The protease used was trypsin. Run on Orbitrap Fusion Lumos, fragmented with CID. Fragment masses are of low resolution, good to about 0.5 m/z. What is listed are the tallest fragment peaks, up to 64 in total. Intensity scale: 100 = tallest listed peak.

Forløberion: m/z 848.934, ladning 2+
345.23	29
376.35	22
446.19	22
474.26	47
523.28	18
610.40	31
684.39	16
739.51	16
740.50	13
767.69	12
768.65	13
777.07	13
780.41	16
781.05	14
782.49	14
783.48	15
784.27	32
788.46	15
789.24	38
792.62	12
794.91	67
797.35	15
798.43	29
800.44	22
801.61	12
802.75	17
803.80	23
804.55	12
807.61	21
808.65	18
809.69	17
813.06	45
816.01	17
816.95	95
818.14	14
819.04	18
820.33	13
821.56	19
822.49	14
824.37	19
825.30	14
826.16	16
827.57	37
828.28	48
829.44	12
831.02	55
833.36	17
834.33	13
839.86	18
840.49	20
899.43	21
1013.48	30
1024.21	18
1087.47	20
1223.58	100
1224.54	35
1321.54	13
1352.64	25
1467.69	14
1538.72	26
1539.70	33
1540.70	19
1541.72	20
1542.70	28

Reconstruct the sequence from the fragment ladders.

The precursor appears at m/z 848.934 with charge 2+; its neutral mass is 1695.853 Da.

y ladder as read from the C-terminus, with water plus a proton (19.018) as the base:
y1 376.35: +357.33 = K(+229.16)
y2 523.28: +146.93 = F
y3 610.40: +87.12 = S
y4 739.51: +129.11 = E
y5 899.43: +159.92 = C(+57.02)
y6 1013.48: +114.05 = N
y8 1223.58: +210.10 = maybe L/I + P; order not shown
y9 1352.64: +129.06 = E
Between the last y ion and the whole peptide (MH+): 344.22 = D with the terminal +229.16

b ladder as read from the N-terminus, with a proton (1.007) as the base:
b1 345.23: +344.22 = D with the terminal +229.16
b2 474.26: +129.03 = E
b4 684.39: +210.13 = maybe L/I + P; order not shown
b5 798.43: +114.04 = N
b7 1087.47: +289.04 = maybe C(+57.02) + E; order not shown
b9 1321.54: +234.07 = maybe A + Y, or F + S, or H + P, or M(+15.99) + S; order not shown
From the final b ion to the full peptide (MH+, water subtracted): 357.31 = K(+229.16)

Together the steps give [TMT6plex]-DE<gap 210.13>NC[Carbamidomethyl]ESFK[TMT6plex], with each open stretch written as its mass.

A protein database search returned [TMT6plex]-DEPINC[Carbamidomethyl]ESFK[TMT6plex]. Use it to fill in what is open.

Gap 210.13 -> PI (210.137)
Total: 1695.854 Da calculated, 1695.853 Da from the precursor.

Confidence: firm, 99%
Assigned peaks: 1223.58 = y8; 474.26 = b2; 1224.54 = y8 iso1; 610.40 = y3; 1013.48 = y6; 345.23 = b1; 798.43 = b5; 1352.64 = y9; 446.19 = a2; 376.35 = y1; 899.43 = y5; 1087.47 = b7; 839.86 = precursor-H2O++; 523.28 = y2; 684.39 = b4; 739.51 = y4; 780.41 = b5-H2O; 1321.54 = b9